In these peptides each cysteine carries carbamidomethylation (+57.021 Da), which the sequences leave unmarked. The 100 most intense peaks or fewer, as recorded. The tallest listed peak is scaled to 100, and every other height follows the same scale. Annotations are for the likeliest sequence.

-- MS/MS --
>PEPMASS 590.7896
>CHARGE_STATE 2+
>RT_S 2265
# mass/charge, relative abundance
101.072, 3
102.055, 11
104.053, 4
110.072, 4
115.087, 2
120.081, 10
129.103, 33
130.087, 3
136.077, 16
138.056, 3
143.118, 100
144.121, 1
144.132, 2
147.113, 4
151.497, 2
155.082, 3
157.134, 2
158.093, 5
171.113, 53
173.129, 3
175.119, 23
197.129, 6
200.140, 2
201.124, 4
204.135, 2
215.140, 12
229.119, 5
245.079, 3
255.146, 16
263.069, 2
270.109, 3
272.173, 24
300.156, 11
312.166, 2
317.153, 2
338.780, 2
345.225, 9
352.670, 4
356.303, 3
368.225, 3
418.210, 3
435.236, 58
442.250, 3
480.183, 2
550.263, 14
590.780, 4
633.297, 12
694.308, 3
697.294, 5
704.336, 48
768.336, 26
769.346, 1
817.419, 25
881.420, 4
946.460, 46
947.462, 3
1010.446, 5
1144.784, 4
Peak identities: {"175.119": "y1", "272.173": "y2", "435.236": "y3", "550.263": "y4", "697.294": "y5", "768.336": "y6", "881.420": "y7", "171.113": "b2", "300.156": "b3", "158.093": "y1-NH3", "255.146": "y2-NH3", "418.210": "y3-NH3", "633.297": "y5-CH4SO", "704.336": "y6-CH4SO", "817.419": "y7-CH4SO", "946.460": "y8-CH4SO", "143.118": "a2", "201.124": "int(VE-CO)", "229.119": "int(VE)", "263.069": "int(M[Oxidation]D)", "102.055": "immonium E", "104.053": "immonium M", "136.077": "immonium Y", "144.121": "a2 M+1", "769.346": "y6 M+1", "947.462": "y8-CH4SO M+1"}
Best match: AVELAM[Oxidation]DYPR, probability 0.99
Mods: oxidation on M6
Molecular formula: C51H81N13O17S
Share of listed intensity explained: 78%
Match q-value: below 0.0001
Protein match: ABC transporter, solute-binding protein (FUT82_03370, A0A0B7GUR3)
Location: 476-485
Measured neutral mass: 1179.565 Da

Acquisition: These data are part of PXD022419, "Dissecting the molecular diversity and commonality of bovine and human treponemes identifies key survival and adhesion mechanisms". Recorded for this sample: material: cell pellet. The enzyme used for digestion was trypsin. Acquisition instrument: Q Exactive.